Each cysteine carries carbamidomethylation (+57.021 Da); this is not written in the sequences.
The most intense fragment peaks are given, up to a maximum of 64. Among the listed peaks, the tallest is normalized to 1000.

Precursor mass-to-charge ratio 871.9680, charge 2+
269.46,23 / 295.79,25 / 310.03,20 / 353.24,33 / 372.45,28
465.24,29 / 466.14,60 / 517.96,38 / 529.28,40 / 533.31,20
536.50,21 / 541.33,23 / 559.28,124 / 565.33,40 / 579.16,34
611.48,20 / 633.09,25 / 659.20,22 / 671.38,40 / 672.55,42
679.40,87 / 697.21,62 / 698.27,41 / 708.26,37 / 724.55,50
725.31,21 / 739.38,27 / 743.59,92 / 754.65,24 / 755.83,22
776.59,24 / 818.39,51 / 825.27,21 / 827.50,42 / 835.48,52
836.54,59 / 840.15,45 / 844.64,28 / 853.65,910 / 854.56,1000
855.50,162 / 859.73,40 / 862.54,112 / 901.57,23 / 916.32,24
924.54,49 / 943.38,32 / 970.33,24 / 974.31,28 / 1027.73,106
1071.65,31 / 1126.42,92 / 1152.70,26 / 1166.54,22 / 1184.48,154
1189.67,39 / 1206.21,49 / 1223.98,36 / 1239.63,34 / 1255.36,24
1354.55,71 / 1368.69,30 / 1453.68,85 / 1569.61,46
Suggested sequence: VCDEIVGVQALGLVDR
Assignment confidence: 90%
Other contenders: none in contention
Modifications: only the fixed ones
Formula: C74H127N21O25S
Calculated mass: 1741.9033 Da
Matched intensity: 42%
Cleavages seen: 9 of 15
Identified fragments:
269.46,23 ? / 295.79,25 ? / 310.03,20 ? / 353.24,33 ? / 372.45,28 ?
465.24,29 ? / 466.14,60 ? / 517.96,38 ? / 529.28,40 ? / 533.31,20 ?
536.50,21 ? / 541.33,23 y5-H2O / 559.28,124 y5 / 565.33,40 ? / 579.16,34 ?
611.48,20 ? / 633.09,25 ? / 659.20,22 ? / 671.38,40 ? / 672.55,42 ?
679.40,87 ? / 697.21,62 ? / 698.27,41 ? / 708.26,37 ? / 724.55,50 ?
725.31,21 ? / 739.38,27 ? / 743.59,92 y7 / 754.65,24 ? / 755.83,22 ?
776.59,24 ? / 818.39,51 ? / 825.27,21 ? / 827.50,42 ? / 835.48,52 ?
836.54,59 ? / 840.15,45 ? / 844.64,28 ? / 853.65,910 ? / 854.56,1000 y8-NH3 or b8-H2O
855.50,162 ? / 859.73,40 ? / 862.54,112 parent-H2O++ / 901.57,23 ? / 916.32,24 ?
924.54,49 ? / 943.38,32 ? / 970.33,24 ? / 974.31,28 ? / 1027.73,106 y10
1071.65,31 b10 / 1126.42,92 y11 / 1152.70,26 ? / 1166.54,22 b11-H2O / 1184.48,154 b11
1189.67,39 ? / 1206.21,49 ? / 1223.98,36 ? / 1239.63,34 y12 / 1255.36,24 ?
1354.55,71 b13 / 1368.69,30 y13 / 1453.68,85 b14 / 1569.61,46 ?

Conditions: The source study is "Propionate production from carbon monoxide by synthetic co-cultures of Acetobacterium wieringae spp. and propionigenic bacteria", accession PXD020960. Species in the dataset: Acetobacterium wieringae and Anaerotignum neopropionicum DSM 3847. Sample details: strain: Acetobacterium wieringae strain JM + Anaerotignum neopropionicum DSM 3847; material: cell pellet; treatment: carbon monoxide with 20 mM acetate; medium: basal medium with 1 mM formate, 0.1 g/L yeast extract, 20 mM acetate, CO/N2/CO2 (50:30:20) headspace; time: day 15; extract: SDS lysate, in-gel trypsin digest; fraction: gel slice 1. Digestion enzyme: trypsin. MS instrument: LTQ Orbitrap | fragmentation: CID. The fragment scans are low resolution (about ±0.5 m/z).